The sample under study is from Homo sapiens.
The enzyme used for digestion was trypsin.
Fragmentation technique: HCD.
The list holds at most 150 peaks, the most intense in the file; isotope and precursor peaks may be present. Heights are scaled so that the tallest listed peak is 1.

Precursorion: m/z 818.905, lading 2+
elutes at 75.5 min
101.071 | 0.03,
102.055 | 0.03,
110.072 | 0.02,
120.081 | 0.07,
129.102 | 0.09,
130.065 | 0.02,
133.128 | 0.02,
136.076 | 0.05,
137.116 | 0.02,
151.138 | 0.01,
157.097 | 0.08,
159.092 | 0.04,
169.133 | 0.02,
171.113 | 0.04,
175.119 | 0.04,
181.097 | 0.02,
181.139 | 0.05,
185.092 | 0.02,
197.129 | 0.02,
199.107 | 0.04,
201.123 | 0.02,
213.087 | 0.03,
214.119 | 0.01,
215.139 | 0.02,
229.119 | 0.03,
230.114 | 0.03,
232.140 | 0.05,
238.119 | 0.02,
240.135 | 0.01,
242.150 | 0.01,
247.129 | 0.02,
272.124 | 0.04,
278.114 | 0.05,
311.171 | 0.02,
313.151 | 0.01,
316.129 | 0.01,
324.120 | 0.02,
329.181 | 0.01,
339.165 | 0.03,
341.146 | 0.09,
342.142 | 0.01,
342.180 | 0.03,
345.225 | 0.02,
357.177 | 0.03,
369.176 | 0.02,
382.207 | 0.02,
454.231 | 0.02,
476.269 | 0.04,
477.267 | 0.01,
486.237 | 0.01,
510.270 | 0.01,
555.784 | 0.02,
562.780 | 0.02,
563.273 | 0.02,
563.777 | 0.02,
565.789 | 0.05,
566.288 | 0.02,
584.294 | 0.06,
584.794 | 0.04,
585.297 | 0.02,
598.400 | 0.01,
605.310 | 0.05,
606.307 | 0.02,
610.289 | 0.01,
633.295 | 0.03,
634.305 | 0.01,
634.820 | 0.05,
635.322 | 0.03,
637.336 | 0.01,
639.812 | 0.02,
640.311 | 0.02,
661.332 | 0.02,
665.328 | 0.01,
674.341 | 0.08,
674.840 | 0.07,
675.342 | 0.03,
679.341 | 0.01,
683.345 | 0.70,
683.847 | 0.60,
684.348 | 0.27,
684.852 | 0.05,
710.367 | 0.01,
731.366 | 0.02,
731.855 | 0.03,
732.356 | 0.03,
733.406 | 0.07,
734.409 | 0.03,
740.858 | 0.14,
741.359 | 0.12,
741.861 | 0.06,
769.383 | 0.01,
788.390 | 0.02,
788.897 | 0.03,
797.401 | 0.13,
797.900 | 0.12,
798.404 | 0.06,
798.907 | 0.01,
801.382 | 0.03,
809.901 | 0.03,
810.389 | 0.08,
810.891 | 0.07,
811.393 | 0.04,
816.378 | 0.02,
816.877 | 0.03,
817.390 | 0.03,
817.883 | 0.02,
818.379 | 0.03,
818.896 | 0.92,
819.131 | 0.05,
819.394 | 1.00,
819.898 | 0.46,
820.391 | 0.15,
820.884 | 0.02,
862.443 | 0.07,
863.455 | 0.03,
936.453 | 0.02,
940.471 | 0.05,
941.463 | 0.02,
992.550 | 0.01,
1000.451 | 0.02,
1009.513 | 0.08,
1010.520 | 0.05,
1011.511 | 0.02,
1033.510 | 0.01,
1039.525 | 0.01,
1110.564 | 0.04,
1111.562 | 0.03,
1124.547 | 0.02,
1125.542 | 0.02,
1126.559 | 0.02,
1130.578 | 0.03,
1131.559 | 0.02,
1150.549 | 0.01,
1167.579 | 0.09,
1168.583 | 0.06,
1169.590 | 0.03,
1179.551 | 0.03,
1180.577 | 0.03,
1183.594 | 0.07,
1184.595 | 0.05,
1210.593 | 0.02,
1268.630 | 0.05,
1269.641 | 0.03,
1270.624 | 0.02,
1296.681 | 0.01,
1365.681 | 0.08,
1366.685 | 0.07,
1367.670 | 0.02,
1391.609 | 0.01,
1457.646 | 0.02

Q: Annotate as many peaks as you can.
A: 102.055 immonium E, 120.081 immonium F, 129.102 a1+, 157.097 b1+, 171.113 int(IG), 175.119 y1+, 181.097 int(PT-H2O), 185.092 int(DP-CO), 199.107 int(PT), 213.087 int(DP), 232.140 y2+, 272.124 b2+, 345.225 y3+, 357.177 int(PTGT), 369.176 b3+, 476.269 y4+, 555.784 y9++, 584.294 y10++, 584.794 y10++ 13C, 585.297 y10++ 13C2, 605.310 y5+, 606.307 y5+ 13C, 610.289 b6-H2O+, 634.820 y11++, 635.322 y11++ 13C, 674.341 y12-H2O++, 674.840 y12-H2O++ 13C, 675.342 y12-H2O++ 13C2, 683.345 y12++, 683.847 y12++ 13C, 684.348 y12++ 13C2, 684.852 y12++ 13C3, 731.855 b13++, 732.356 b13++ 13C, 733.406 y6+, 734.409 y6+ 13C, 740.858 y13++, 741.359 y13++ 13C, 741.861 y13++ 13C2, 809.901 p-H2O++, 810.389 p-NH3++, 810.891 p-NH3++ 13C, 811.393 p-NH3++ 13C2, 862.443 y7+, 1009.513 y8+, 1010.520 y8+ 13C, 1110.564 y9+, 1111.562 y9+ 13C, 1150.549 y10-NH3+, 1167.579 y10+, 1168.583 y10+ 13C, 1169.590 y10+ 13C2, 1268.630 y11+, 1269.641 y11+ 13C, 1365.681 y12+, 1366.685 y12+ 13C

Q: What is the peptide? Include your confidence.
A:
1. [+43.0058]-LDPTGTFEKEMIGR | firm, 99%

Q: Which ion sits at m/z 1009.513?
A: The identity of the m/z 1009.513 peak is y8+: the last 8 residues (FEKEMIGR), charge 1+.